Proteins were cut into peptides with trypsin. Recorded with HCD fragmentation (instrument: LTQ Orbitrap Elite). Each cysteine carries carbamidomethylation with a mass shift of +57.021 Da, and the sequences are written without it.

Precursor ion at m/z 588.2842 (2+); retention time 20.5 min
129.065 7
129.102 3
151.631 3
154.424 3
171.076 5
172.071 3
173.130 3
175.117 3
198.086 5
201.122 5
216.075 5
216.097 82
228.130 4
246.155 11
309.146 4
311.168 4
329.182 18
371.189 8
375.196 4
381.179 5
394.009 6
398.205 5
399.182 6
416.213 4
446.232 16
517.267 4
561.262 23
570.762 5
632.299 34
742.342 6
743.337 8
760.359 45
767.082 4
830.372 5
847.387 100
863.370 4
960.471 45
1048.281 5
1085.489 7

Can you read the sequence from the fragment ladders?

For the precursor at m/z 588.2842 in charge state 2+, the neutral mass is 1174.554 Da.

y series, read from the C-terminus, starting from water plus a proton (19.018):
y1 175.117: +156.099 = R
y2 246.155: +71.038 = A
y3 375.196: +129.041 = E
y4 446.232: +71.036 = A
y5 561.262: +115.030 = D
y6 632.299: +71.037 = A
y7 760.359: +128.060 = Q
y8 847.387: +87.028 = S
y9 960.471: +113.084 = L/I
Last y -> MH+ (whole peptide): 215.09 = a gap that fits N + T, or Q + S (order open)

b ladder, starting at 1.007 for a proton, read from the N-terminus:
b2 216.097: +215.090 = a gap that fits N + T, or Q + S (order open)
b3 329.182: +113.085 = L/I
b4 416.213: +87.031 = S

Partial sequence: [gap 215.090]LSQADAEAR. I and L are not distinguished.

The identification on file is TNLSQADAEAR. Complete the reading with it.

- TN: calculated 215.091, observed 215.090
Its calculated mass is 1174.558 Da, and the precursor gives 1174.554.

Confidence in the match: near certain
Annotated peaks: 173.130 [int(LS-CO)], 175.117 [y1], 198.086 [b2-H2O], 201.122 [int(LS)], 216.097 [b2], 246.155 [y2], 311.168 [b3-H2O], 329.182 [b3], 375.196 [y3], 398.205 [b4-H2O], 399.182 [b4-NH3], 416.213 [b4], 446.232 [y4], 561.262 [y5], 632.299 [y6], 742.342 [y7-H2O], 743.337 [y7-NH3], 760.359 [y7], 847.387 [y8], 960.471 [y9]